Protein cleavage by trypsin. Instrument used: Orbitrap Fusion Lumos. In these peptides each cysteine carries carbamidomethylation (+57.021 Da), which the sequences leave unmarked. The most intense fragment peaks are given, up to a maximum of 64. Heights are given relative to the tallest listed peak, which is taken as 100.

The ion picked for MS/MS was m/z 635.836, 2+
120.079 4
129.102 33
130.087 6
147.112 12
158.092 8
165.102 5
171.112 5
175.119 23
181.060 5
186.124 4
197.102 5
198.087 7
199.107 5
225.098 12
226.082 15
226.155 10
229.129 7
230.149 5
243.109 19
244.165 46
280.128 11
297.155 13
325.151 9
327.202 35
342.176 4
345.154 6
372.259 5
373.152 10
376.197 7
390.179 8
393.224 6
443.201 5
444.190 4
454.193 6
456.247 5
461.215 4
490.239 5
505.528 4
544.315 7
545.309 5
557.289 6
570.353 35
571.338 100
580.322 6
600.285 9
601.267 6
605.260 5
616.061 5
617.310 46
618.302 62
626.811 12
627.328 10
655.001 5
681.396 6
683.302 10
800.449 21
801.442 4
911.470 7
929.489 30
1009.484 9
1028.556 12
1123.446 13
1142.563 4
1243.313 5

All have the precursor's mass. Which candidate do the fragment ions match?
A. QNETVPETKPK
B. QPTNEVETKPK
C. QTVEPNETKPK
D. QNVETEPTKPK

Answer: D

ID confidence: very high
Matched peaks: y1-H2O at 129.102, y1-NH3 at 130.087, y1 at 147.112, b2-H2O at 225.098, b2-NH3 at 226.082, y2-H2O at 226.155, b2 at 243.109, y2 at 244.165, b3-NH3 at 325.151, int PTK at 327.202, b3 at 342.176, y3 at 372.259, b4-NH3 at 454.193, y8-H2O^2+ at 456.247, y5 at 570.353, precursor-NH3^2+ at 627.328, y6-H2O at 681.396, b6-H2O at 683.302, y7 at 800.449, y8-H2O at 911.470, y8 at 929.489, b9-H2O at 1009.484, y9 at 1028.556